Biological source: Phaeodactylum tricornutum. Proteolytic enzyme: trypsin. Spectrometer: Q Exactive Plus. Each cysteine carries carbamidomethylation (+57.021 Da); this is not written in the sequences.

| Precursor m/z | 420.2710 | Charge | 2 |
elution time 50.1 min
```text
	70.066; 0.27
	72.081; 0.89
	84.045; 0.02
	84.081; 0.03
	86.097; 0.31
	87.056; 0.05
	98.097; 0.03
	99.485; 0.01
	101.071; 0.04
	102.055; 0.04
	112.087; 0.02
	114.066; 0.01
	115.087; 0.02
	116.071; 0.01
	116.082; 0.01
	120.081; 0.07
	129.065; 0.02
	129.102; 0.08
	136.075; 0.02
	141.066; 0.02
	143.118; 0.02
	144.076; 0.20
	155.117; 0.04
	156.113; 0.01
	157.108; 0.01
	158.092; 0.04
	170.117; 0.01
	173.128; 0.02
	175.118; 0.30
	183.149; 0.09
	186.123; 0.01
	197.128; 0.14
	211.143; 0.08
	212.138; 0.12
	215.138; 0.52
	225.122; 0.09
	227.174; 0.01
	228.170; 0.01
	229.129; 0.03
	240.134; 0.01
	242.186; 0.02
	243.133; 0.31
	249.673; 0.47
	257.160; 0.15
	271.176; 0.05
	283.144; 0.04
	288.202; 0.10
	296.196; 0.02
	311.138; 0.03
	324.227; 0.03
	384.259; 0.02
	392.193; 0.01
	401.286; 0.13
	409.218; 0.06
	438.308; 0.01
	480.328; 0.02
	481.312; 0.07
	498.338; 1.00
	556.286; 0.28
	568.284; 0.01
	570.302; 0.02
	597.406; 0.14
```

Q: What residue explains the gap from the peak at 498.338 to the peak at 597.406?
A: gap=99.068; residue=valine (V); residue mass=99.068

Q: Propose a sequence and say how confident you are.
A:
  ELVPLLR [confident, 99%]

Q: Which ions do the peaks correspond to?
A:
mz,ion
70.07,imm P
72.08,imm V
84.05,imm E-H2O
86.10,imm L/I
102.06,a1
112.09,imm R-NH3
157.11,y1-H2O
158.09,y1-NH3
175.12,y1
183.15,int. PL-CO
197.13,int. VP
211.14,int. PL
215.14,a2
225.12,b2-H2O
227.17,int. LL
243.13,b2
249.67,y4²⁺
271.18,y2-NH3
288.20,y2
324.23,int. PLL
384.26,y3-NH3
401.29,y3
480.33,y4-H2O
481.31,y4-NH3
498.34,y4
597.41,y5

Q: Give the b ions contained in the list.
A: b2.

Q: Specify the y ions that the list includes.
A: y1, y2, y3, y4 and y5.

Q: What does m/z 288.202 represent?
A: The peak at m/z 288.202 comes from y2, that is, the last 2 residues (LR), charge 1+.

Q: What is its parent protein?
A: Gamma-soluble NSF attachment protein (PTTT1_LOCUS22374, A0A8J9TLP1), residues 411 to 417.